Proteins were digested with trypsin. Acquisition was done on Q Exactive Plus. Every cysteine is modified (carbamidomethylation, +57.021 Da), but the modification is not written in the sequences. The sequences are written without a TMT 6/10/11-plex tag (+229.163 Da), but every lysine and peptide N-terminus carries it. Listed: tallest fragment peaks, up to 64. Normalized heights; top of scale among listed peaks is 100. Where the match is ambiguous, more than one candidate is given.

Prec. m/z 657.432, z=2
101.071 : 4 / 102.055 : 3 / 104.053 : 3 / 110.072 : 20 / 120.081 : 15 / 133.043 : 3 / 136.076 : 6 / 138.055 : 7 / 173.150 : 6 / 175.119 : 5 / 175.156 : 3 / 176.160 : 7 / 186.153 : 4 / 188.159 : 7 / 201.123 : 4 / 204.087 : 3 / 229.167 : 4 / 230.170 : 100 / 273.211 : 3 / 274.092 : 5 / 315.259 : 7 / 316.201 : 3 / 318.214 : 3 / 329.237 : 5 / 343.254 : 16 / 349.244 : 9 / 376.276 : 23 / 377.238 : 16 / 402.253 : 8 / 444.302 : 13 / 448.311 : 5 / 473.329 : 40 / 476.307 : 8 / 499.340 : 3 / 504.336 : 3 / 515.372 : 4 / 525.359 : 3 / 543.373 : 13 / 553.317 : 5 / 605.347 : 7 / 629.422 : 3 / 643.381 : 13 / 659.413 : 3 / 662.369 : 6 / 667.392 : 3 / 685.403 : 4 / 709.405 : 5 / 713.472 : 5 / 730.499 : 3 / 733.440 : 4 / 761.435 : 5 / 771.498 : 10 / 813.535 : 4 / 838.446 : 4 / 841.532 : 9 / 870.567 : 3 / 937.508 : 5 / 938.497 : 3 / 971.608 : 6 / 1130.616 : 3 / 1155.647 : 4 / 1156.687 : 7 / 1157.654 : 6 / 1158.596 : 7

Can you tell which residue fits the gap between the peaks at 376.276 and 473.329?
The difference is 97.053, which corresponds to proline (P), residue mass 97.053.

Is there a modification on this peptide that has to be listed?
No, none to report.

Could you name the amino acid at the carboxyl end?
K (lysine).

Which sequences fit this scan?
LTVLGQPK
Certainty: high
Could also be: nothing close

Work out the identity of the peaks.
- y1, 376.28
- y2, 473.33
- y5, 771.50
- y6, 870.57
- y7, 971.61
- b1, 343.25
- b2, 444.30
- b3, 543.37
- b5, 713.47
- b6, 841.53
- b3-H2O, 525.36
- a1, 315.26
- a3, 515.37
- a6, 813.54
- imm. Q, 101.07
- tag ion, 230.17

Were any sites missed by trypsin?
No.